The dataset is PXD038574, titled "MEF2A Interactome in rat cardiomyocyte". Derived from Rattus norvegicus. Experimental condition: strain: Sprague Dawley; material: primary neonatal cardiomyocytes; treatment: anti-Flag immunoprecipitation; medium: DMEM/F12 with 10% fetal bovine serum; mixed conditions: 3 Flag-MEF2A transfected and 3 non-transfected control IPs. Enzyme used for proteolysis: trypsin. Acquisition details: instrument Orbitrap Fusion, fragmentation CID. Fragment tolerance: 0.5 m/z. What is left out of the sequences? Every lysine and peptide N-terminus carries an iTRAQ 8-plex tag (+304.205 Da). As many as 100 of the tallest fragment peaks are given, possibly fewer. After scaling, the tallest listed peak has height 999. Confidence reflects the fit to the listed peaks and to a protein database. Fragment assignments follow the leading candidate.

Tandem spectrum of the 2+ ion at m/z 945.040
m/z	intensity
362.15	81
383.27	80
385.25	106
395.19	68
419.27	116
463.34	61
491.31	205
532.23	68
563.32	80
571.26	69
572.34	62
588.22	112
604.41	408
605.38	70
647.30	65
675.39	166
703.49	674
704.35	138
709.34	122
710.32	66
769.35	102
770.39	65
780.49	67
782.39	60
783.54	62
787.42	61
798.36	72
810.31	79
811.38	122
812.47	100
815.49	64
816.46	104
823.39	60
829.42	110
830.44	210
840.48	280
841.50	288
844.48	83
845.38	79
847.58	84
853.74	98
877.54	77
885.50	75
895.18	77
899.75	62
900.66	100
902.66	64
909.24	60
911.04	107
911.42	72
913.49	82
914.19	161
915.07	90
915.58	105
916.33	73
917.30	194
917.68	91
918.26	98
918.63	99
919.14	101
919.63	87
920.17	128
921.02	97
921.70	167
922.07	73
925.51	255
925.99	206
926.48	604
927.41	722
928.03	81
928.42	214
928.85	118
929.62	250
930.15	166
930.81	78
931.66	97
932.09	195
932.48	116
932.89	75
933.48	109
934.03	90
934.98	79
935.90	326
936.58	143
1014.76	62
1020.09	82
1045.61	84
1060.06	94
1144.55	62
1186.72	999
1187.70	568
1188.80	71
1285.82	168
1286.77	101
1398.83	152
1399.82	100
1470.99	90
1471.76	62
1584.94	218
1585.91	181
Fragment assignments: 1186.72: y10, 703.49: b4, 1187.70: y10 iso1, 604.41: b3, 935.90: precursor-H2O^2, 491.31: b2, 1285.82: y11, 675.39: a4, 1398.83: y12, 704.35: b4 iso1, 419.27: y3, 1286.77: y11 iso1, 1399.82: y12 iso1, 1470.99: b11, 847.58: y7, 913.49: b6, 362.15: b1, 605.38: b3 iso1, 647.30: y5, 783.54: b5-NH3, 1014.76: a7, 463.34: a2, 782.39: b5-H2O
Proposed sequence: GELVPLETVLDMLR
Probability: 99%
PTMs: only the fixed ones
Molecular formula: C77[13C]7H145N20[15N]O25S
Calculated monoisotopic mass: 1888.0646 Da
Backbone bonds with an ion: 8 of 13
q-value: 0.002
Precursor neutral mass: 1888.065 Da